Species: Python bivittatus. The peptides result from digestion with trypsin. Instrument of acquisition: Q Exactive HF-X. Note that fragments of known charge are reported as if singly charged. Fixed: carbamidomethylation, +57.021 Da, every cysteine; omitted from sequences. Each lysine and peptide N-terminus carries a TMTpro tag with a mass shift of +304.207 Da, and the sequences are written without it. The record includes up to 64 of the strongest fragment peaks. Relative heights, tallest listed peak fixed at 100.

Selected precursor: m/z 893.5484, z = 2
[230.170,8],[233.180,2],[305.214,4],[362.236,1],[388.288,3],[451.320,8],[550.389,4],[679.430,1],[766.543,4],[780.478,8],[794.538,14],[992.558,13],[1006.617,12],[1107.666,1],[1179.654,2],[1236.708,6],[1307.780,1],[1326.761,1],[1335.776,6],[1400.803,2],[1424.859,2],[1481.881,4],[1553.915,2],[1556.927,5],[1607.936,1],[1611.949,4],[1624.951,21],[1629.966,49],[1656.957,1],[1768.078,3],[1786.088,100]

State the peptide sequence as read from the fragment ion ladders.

Precursor (2+) at m/z 893.5484: neutral mass 1785.082 Da.

y ladder as read from the C-terminus, with water plus a proton (19.018) as the base:
y1 451.320: +432.302 = K(+304.21)
y2 550.389: +99.069 = V
y3 679.430: +129.041 = E
y4 780.478: +101.048 = T
y6 992.558: +212.080 = a gap (could be D + P, in either order)
y7 1424.859: +432.301 = K(+304.21)
Mass difference, last y ion to MH+: 361.23 = G with the terminal +304.21

b ladder, starting at 1.007 for a proton, read from the N-terminus:
b1 362.236: +361.229 = G with the terminal +304.21
b2 794.538: +432.302 = K(+304.21)
b4 1006.617: +212.079 = a gap (could be D + P, in either order)
b5 1107.666: +101.049 = T
b6 1236.708: +129.042 = E
b7 1335.776: +99.068 = V
Last b ion to whole peptide (MH+, less water): 432.30 = K(+304.21)

These singly charged ions give only part of the sequence: GK[212.079 Da]TEVK.

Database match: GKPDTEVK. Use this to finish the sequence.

212.079 Da is PD, whose residues add up to 212.080.
The whole peptide comes to 1785.082 Da, against 1785.082 measured.

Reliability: confident, 99%
Ions assigned:
451.320,y1
550.389,y2
679.430,y3
780.478,y4
992.558,y6
1424.859,y7
362.236,b1
794.538,b2
1006.617,b4
1107.666,b5
1236.708,b6
1335.776,b7
766.543,a2
1307.780,a7
1786.088,precursor
305.214,cleaved tag